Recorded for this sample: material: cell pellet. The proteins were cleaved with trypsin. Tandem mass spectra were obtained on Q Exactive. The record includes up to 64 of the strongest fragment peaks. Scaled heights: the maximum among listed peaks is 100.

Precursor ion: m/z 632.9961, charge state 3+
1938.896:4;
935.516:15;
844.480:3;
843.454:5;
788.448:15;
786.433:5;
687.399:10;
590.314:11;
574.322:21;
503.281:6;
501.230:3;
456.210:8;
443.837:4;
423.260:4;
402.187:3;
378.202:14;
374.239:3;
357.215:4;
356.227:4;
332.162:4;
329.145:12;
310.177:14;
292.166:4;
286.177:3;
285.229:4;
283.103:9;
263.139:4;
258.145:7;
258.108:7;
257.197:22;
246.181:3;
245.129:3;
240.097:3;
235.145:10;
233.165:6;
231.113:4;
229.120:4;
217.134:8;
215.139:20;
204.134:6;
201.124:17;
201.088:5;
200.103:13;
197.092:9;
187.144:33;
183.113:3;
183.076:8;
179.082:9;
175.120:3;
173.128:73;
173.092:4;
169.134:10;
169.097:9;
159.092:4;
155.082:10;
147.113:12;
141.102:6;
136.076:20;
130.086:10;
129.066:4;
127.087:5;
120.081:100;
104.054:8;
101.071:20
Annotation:
m/z 147.113: y1 +K
m/z 246.181: y2 +V
m/z 374.239: y3 +Q
m/z 503.281: y4 +E
m/z 574.322: y5 +A
m/z 687.399: y6 +L
m/z 788.448: y7 +T
m/z 935.516: y8 +F
m/z 201.124: b2 +TV
m/z 501.230: b5 +EGN
m/z 130.086: y1-NH3
m/z 356.227: y3-H2O
m/z 357.215: y3-NH3
m/z 183.113: b2-H2O
m/z 173.128: a2
m/z 173.092: int AE-CO
m/z 183.076: int AE-H2O
m/z 187.144: int TL-CO
m/z 201.088: int AE
m/z 215.139: int TL
m/z 229.120: int VE
m/z 240.097: int EQ-H2O
m/z 258.108: int EQ
m/z 286.177: int TLA
m/z 329.145: int AEQ
m/z 101.071: imm. Q
m/z 120.081: imm. F
Plausible peptides:
* TVEGNFNSIFTLAEQVK 99%
Modifications: none
Molecular formula: C85H133N21O28
Calculated mass: 1895.9629 Da
Matched intensity: 60%